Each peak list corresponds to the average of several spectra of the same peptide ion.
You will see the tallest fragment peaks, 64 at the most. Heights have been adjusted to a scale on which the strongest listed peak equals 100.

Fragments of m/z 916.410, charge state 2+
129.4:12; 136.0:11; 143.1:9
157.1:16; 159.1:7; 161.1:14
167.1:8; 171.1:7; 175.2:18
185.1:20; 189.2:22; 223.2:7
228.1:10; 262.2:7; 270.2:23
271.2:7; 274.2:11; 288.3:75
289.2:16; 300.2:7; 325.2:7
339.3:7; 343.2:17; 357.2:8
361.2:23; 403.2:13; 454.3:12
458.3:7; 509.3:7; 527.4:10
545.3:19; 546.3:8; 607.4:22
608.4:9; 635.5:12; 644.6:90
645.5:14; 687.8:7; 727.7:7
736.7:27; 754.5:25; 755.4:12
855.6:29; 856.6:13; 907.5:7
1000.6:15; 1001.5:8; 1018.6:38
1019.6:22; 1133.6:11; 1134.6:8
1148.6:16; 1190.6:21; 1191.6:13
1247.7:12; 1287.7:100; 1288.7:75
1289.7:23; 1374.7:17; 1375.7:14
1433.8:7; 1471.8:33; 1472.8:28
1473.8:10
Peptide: STGDPSPGDYTFGFDLR
Chance of being right: 0.99
Theoretical neutral mass: 1830.8061 Da; Share of listed intensity explained: 75%; Order not fixed by the main ion series: S1-T2, G3-D4, G13-F14
Annotation: a2 = 161.1; b2-H2O = 171.1; y1 = 175.2; b2 = 189.2; b3-H2O = 228.1; y2 = 288.3; b4-H2O = 343.2; b4 = 361.2; y3 = 403.2; b5 = 458.3; b6-H2O = 527.4; b6 = 545.3; b6+i = 546.3; y5 = 607.4; y5+i = 608.4; y11-H2O²⁺ = 635.5; y11²⁺ = 644.6; y12²⁺ = 687.8; y13²⁺ = 736.7; y6 = 754.5; y6+i = 755.4; y7 = 855.6; y7+i = 856.6; prec-H2O²⁺ = 907.5; y8-H2O = 1000.6; y8 = 1018.6; y8+i = 1019.6; y9 = 1133.6; y9+i = 1134.6; y10 = 1190.6; y10+i = 1191.6; y11 = 1287.7; y11+i = 1288.7; y12 = 1374.7; y12+i = 1375.7; y13 = 1471.8; y13+i = 1472.8

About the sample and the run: Sample from Zea mays. The fragmentation method was HCD. Fragment m/z values are accurate only to about 0.5.